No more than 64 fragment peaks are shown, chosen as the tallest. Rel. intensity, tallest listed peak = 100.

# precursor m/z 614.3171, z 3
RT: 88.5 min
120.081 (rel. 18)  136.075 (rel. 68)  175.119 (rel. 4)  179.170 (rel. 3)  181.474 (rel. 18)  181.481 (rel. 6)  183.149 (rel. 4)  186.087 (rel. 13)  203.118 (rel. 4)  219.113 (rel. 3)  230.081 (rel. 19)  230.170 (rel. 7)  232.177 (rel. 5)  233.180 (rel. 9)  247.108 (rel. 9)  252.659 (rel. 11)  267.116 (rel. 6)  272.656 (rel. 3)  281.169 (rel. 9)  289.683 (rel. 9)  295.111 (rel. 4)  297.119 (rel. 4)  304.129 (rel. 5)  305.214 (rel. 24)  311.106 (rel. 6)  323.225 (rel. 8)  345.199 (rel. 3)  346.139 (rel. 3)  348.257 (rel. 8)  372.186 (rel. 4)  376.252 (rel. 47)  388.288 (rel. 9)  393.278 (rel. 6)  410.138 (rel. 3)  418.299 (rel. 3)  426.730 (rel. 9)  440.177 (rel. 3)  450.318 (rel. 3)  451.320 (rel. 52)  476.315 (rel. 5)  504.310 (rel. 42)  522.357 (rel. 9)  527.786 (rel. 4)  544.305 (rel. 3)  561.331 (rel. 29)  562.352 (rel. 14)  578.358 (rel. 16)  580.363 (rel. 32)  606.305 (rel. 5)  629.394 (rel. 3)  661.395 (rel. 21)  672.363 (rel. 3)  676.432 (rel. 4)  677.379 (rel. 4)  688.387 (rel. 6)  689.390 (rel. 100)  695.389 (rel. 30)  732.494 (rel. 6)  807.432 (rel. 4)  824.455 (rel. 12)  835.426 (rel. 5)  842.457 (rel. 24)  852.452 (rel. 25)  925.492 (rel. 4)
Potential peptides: {"(+304.21)-AQGQYM(+15.99)FDEK(+304.21)": "high, 99%"}
Formula: C69[13C]14H127N15[15N]4O25S
Theoretical neutral mass: 1839.9322 Da
Matched intensity: 71%
Cleavages seen: 9 of 9
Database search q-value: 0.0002
From protein: Ethanolamine-phosphate phospho-lyase (Etnppl, Q8BWU8)
Protein positions: 36-45
Taxon: Mus musculus
Observed mass: 1839.929 Da
Peaks accounted for: 120.081 imm. F; 136.075 imm. Y; 186.087 internal QG; 267.116 internal M(+15.99)F-CO; 295.111 internal M(+15.99)F; 305.214 cleaved tag; 311.106 internal YM(+15.99); 348.257 a1; 376.252 b1; 410.138 internal M(+15.99)FD; 451.320 y1; 476.315 a2; 504.310 b2; 544.305 b3-NH3; 561.331 b3; 562.352 y2-H2O; 580.363 y2; 661.395 a4; 672.363 b4-NH3; 677.379 y3-H2O; 689.390 b4; 695.389 y3; 824.455 a5; 835.426 b5-NH3; 842.457 y4; 852.452 b5; 925.492 y5-CH4SO

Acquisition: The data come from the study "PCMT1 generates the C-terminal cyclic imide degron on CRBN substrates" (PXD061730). The study's record names Homo sapiens and Mus musculus. Conditions of this sample: run type: fraction series; material: hippocampus; tmt channels: wild type and Crbn knockout mice (4 each); fraction: 4. Digestion enzyme: trypsin. MS instrument: Orbitrap Eclipse | fragmentation: HCD.